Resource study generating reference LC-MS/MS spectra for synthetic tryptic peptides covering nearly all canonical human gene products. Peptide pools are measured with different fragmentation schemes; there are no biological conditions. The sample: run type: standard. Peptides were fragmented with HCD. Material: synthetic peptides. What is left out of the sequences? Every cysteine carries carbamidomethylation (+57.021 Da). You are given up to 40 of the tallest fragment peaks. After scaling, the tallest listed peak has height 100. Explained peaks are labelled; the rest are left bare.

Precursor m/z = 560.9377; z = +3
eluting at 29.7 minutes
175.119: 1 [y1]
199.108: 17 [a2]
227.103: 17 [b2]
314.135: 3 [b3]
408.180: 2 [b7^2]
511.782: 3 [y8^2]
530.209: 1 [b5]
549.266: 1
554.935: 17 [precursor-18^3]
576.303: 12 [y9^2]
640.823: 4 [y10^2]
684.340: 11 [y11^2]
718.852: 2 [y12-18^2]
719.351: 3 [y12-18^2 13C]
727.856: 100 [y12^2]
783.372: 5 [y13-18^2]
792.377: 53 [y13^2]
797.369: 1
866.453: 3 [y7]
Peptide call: PESSEERPYNLGFR
Chance of being right: 0.99
Mods: none | Molecular formula: C73H109N21O25 | Mass error: +0.5 ppm | Bond coverage: 8 of 13